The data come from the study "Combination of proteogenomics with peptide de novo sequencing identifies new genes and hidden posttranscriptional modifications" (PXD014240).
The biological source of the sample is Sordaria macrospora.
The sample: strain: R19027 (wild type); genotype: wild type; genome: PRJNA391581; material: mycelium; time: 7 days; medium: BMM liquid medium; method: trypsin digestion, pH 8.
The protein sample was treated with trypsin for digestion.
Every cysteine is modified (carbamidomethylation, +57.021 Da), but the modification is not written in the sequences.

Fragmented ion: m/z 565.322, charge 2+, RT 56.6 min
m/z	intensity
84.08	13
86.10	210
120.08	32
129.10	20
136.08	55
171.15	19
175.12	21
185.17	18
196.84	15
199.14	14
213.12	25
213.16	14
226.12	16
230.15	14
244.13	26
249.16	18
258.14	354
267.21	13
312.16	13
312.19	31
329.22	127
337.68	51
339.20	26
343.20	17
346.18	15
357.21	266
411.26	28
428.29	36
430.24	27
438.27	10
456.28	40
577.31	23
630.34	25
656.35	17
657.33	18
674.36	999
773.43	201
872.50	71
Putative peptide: SGLVVPFTPGR [firm, 99%]
Calculated monoisotopic mass: 1128.6291 Da
Bonds covered: 6 of 10
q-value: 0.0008
Organism: Sordaria macrospora
Observed mass: 1128.629 Da
Order not fixed by the main ion series: S1-L3, T8-G10
Fragment assignments:
* 86.10 = imm(L/I)
* 120.08 = imm(F)
* 171.15 = int. VV-28
* 175.12 = y1
* 185.17 = int. LV-28
* 199.14 = int. VV
* 213.16 = int. LV
* 230.15 = a3
* 258.14 = b3
* 337.68 = y6^2
* 339.20 = b4-18
* 346.18 = int. PFT
* 357.21 = b4
* 428.29 = a5
* 430.24 = y4
* 438.27 = b5-18
* 456.28 = b5
* 577.31 = y5
* 656.35 = y6-18
* 657.33 = y6-17
* 674.36 = y6
* 773.43 = y7
* 872.50 = y8